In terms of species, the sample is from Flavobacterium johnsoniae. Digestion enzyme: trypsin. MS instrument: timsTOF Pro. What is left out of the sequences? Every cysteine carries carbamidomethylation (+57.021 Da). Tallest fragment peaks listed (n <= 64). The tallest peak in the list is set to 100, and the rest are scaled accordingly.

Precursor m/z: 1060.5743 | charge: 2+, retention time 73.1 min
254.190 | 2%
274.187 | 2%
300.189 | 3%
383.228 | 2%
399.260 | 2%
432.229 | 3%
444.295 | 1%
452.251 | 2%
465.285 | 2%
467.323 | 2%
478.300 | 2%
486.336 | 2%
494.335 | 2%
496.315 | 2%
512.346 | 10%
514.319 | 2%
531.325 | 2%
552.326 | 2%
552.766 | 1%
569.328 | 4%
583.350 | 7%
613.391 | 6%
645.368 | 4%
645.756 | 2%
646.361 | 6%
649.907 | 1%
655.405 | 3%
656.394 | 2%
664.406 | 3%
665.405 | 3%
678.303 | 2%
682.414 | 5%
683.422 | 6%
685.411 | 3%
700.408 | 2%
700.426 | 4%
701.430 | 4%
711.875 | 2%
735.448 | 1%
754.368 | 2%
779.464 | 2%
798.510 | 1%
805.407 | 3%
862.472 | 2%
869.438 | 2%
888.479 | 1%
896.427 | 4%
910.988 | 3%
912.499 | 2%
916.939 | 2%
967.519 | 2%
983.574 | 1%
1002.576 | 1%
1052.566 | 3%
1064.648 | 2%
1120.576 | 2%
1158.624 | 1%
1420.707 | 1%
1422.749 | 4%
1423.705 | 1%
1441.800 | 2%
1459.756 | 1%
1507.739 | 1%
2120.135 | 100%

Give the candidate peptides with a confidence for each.
VSLVITSPGFSSNSVNSGLVR
Certainty: very strong, 99%

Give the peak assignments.
274.187 (y(2)+) | 300.189 (b(3)+) | 399.260 (b(4)+) | 444.295 (y(4)+) | 494.335 (b(5)-H2O+) | 512.346 (b(5)+) | 531.325 (y(5)+) | 613.391 (b(6)+) | 645.368 (y(6)+) | 682.414 (b(7)-H2O+) | 700.426 (b(7)+) | 754.368 (y(15)++) | 779.464 (b(8)-H2O+) | 910.988 (y(18)++) | 967.519 (y(19)++) | 983.574 (b(10)-H2O+) | 1420.707 (y(14)+) | 1507.739 (y(15)+) | 2120.135 (p+)

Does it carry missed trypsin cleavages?
Zero.

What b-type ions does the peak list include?
b3, b4, b5, b6 and b7.

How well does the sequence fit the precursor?
The mass error is +3.2 ppm, as the calculated m/z is 1060.5709.